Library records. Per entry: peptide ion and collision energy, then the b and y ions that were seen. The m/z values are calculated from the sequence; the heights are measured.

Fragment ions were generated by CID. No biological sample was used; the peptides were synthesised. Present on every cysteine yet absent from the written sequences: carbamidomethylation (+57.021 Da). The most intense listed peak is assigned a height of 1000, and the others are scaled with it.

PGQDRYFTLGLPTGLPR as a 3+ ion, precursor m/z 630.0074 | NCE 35
272.166(32) y5^2
272.172(32) y2
283.140(29) b3
320.692(388) y6^2
359.169(2) b6^2
377.235(29) y7^2
385.256(26) y3
398.167(27) b4
432.704(13) b7^2
442.277(91) y4
462.287(7) y9^2
483.227(51) b8^2
512.811(14) y10^2
539.769(114) b9^2
543.325(92) y5
554.268(58) b5
568.280(433) b10^2
586.345(30) y11^2
624.822(15) b11^2
640.378(1000) y6
673.349(35) b12^2
717.331(9) b6
723.872(19) b13^2
752.383(13) b14^2
753.462(43) y7
803.441(9) y14^2
808.925(40) b15^2
810.483(210) y8
864.400(27) b7
867.470(11) y15^2
895.981(2) y16^2
923.567(19) y9
965.448(21) b8
1024.615(9) y10
1078.532(14) b9
1135.553(40) b10
1171.683(3) y11
1248.637(116) b11

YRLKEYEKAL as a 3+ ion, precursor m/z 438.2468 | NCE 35
132.102(146) y1
166.121(1) y3^2
203.139(133) y2
217.132(3) b3^2
281.179(117) b4^2
312.174(91) y5^2
320.172(293) b2
331.234(227) y3
345.700(662) b5^2
376.695(19) y6^2
427.232(186) b6^2
433.256(28) b3
460.277(234) y4
491.753(64) b7^2
497.284(74) y8^2
555.801(1000) b8^2
561.351(711) b4
575.335(45) y9^2
591.319(860) b9^2
623.340(377) y5
690.393(81) b5
752.383(104) y6
853.457(21) b6
982.499(78) b7
993.562(2) y8
1110.594(1) b8

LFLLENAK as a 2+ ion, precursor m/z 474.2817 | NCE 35
147.113(2) y1
218.150(3) y2
261.160(414) b2
287.663(1) y5^2
332.193(25) y3
344.205(24) y6^2
374.244(166) b3
417.740(15) y7^2
461.235(131) y4
487.328(28) b4
574.320(276) y5
616.370(18) b5
687.404(1000) y6
730.413(4) b6
801.451(6) b7
834.472(40) y7

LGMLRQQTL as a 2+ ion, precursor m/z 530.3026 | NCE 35
171.113(18) b2
233.150(236) y2
286.173(7) b5^2
302.153(126) b3
323.188(3) y5^2
350.202(4) b6^2
361.208(25) y3
379.730(28) y6^2
414.231(107) b7^2
415.237(61) b4
445.250(210) y7^2
464.755(1000) b8^2
473.761(156) y8^2
489.267(48) y4
571.338(134) b5
645.368(242) y5
699.397(119) b6
758.452(187) y6
827.456(434) b7
889.492(40) y7
928.503(52) b8
946.514(56) y8

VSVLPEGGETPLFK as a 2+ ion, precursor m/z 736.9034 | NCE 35
286.176(212) b3
399.260(367) b4
407.265(9) y3
424.729(1) y8^2
496.313(16) b5
504.318(247) y4
605.366(103) y5
625.356(40) b6
682.377(34) b7
687.369(14) y13^2
734.408(1) y6
739.398(5) b8
791.430(130) y7
848.451(277) y8
868.441(51) b9
969.489(130) b10
977.494(125) y9
1074.547(1000) y10
1179.626(40) b12
1187.631(203) y11
1286.699(35) y12
1326.694(68) b13
1373.731(4) y13

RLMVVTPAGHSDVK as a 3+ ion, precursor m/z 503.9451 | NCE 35
147.113(20) y1
181.108(2) y3^2
201.120(37) b3^2
246.181(386) y2
270.192(7) b2
293.153(9) y5^2
300.189(23) b5^2
321.664(4) y6^2
350.712(91) b6^2
357.182(29) y7^2
361.208(10) y3
399.239(3) b7^2
401.233(42) b3
405.709(400) y8^2
434.757(44) b8^2
448.240(42) y4
456.233(114) y9^2
463.268(20) b9^2
500.301(9) b4
505.767(8) y10^2
531.797(58) b10^2
555.301(16) y11^2
575.313(22) b11^2
585.299(42) y5
599.370(224) b5
632.827(1000) b12^2
642.321(165) y6
677.363(14) y13^2
682.361(138) b13^2
700.417(311) b6
713.358(52) y7
797.470(5) b7
810.410(175) y8
868.507(10) b8
911.458(22) y9
925.529(9) b9
1010.527(1) y10
1149.620(1) b11
1240.635(1) y12
1264.647(1) b12

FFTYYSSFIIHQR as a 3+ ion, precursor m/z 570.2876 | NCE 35
175.119(10) y1
220.622(14) y3^2
277.164(16) y4^2
295.144(294) b2
303.178(34) y2
333.706(18) y5^2
396.192(81) b3
407.240(22) y6^2
440.236(75) y3
450.756(35) y7^2
494.272(108) y8^2
553.320(371) y4
559.255(63) b4
575.804(44) y9^2
657.336(337) y10^2
666.405(31) y5
707.859(1000) y11^2
722.318(22) b5
767.872(14) b12^2
781.394(141) y12^2
809.350(9) b6
813.473(11) y6
896.383(134) b7
900.505(7) y7
1043.451(5) b8
1156.535(2) b9

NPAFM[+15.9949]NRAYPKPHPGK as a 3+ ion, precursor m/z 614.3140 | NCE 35
204.134(34) y2
212.103(38) b2
268.153(21) y5^2
283.140(128) b3
301.187(206) y3
332.200(10) y6^2
380.727(43) y7^2
424.198(33) b7^2
430.208(56) b4
438.246(29) y4
459.716(78) b8^2
497.777(27) y9^2
535.299(166) y5
541.248(230) b9^2
589.774(219) b10^2
663.394(32) y6
691.287(47) b6
702.348(19) b12^2
706.367(128) y12^2
760.446(206) y7
770.878(1000) b13^2
779.901(414) y13^2
815.420(315) y14^2
819.404(46) b14^2
847.388(116) b7
847.915(116) b15^2
863.946(54) y15^2
918.425(61) b8
923.510(46) y8
994.547(26) y9
1081.488(126) b9
1150.648(2) y10
1178.541(5) b10

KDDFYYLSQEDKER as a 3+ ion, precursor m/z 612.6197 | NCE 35
175.119(10) y1
180.082(1) b3^2
216.632(34) y3^2
244.129(11) b2
274.145(10) y4^2
304.162(27) y2
338.667(7) y5^2
359.156(27) b3
402.696(11) y6^2
432.257(61) y3
446.212(69) y7^2
473.221(6) b7^2
502.754(59) y8^2
506.225(11) b4
516.737(8) b8^2
547.283(81) y4
580.767(4) b9^2
584.286(79) y9^2
645.288(6) b10^2
665.817(102) y10^2
669.288(51) b5
676.326(113) y5
739.352(188) y11^2
766.849(6) b12^2
796.865(313) y12^2
804.385(65) y6
831.370(49) b13^2
832.351(124) b6
854.378(1000) y13^2
891.417(150) y7
945.435(59) b7
1004.501(34) y8
1032.467(21) b8
1160.526(7) b9
1167.564(17) y9
1289.568(4) b10
1330.627(1) y10
1404.595(16) b11